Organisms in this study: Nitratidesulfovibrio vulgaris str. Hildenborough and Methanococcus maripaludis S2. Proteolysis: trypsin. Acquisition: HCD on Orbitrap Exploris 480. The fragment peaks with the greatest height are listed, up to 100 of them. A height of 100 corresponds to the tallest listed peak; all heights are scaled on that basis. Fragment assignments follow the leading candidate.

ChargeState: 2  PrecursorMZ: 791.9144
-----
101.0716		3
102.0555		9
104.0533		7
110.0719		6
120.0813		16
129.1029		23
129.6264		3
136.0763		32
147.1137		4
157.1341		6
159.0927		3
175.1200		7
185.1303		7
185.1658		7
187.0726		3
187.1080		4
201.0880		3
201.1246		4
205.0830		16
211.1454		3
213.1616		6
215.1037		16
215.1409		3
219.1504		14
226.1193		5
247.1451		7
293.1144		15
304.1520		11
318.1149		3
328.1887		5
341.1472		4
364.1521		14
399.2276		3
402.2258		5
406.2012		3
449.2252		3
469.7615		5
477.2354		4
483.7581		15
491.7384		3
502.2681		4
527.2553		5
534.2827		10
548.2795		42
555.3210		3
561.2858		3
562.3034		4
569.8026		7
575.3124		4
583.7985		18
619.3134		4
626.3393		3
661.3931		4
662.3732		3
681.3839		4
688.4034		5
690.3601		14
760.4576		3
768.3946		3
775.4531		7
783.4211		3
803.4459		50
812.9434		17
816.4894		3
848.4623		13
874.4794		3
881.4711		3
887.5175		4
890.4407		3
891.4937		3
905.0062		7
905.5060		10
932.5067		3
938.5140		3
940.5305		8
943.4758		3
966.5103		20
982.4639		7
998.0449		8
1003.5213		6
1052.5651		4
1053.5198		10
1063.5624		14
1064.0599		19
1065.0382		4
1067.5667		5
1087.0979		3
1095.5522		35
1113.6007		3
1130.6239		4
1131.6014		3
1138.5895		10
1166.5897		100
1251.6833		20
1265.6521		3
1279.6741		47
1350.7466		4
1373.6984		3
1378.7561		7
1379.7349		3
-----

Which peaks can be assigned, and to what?
y2 +DA (205.0830); y3 +V (304.1520); b4 (562.3034); b6 +GA (690.3601); b7 +I (803.4459); b7^2 (402.2258); b8 +Y (966.5103); b8^2 (483.7581); b9 +E (1095.5522); b9^2 (548.2795); b10 +A (1166.5897); b10^2 (583.7985); b11 +I (1279.6741); y2-H2O (187.0726); y4-H2O (399.2276); y10-H2O (1003.5213); a7 (775.4531); a8 (938.5140); a10 (1138.5895); a11 (1251.6833); AI-CO internal (157.1341); AI internal (185.1303); IV-CO internal (185.1658); VD-CO internal (187.1080); EA internal (201.0880); IV internal (213.1616); VD internal (215.1037); YE internal (293.1144); IVD internal (328.1887); YEA internal (364.1521); IYE internal (406.2012); AIYE internal (477.2354); immonium E (102.0555); immonium Y (136.0763)

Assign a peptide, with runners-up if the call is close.
YRELGAIYEAIVDA (0.99)